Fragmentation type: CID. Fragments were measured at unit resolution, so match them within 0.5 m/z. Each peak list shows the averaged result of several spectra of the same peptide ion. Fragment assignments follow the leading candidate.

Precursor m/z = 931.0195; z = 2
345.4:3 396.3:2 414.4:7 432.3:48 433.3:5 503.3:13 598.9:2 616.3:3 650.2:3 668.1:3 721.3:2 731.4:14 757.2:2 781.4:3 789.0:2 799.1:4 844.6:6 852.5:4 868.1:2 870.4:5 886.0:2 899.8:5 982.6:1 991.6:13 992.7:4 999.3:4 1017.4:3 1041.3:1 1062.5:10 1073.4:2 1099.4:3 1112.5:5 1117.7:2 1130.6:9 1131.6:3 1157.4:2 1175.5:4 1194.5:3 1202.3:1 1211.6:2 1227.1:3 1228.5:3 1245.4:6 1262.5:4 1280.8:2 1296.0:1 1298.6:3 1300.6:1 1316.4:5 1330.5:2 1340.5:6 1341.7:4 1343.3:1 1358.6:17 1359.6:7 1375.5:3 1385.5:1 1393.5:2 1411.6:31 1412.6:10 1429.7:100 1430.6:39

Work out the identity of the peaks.
432.3 y4; 503.3 y5 +A; 616.3 y6 +I; 731.4 y7 +D; 844.6 y8 +L; 991.6 y9 +F; 1062.5 y10 +A; 1175.5 y11 +L; 1262.5 y12 +S; 870.4 b9; 1017.4 b10 +F; 1130.6 b11 +L; 1358.6 b13 +DI; 1429.7 b14 +A; 781.4 b8-H2O; 852.5 b9-H2O; 1112.5 b11-H2O; 1411.6 b14-H2O; 433.3 y4 isotope; 992.7 y9 isotope; 1131.6 b11 isotope; 1359.6 b13 isotope; 1412.6 b14-H2O isotope; 1430.6 b14 isotope

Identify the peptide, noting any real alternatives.
LAETALSLAFLDIAPTSK
Assignment confidence: firm, 99%

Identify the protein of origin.
Adenosine 5'-monophosphoramidase hnt1 (hnt1, O94586), residues 18 to 35.

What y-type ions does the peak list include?
y4, y5, y6, y7, y8, y9, y10, y11 and y12.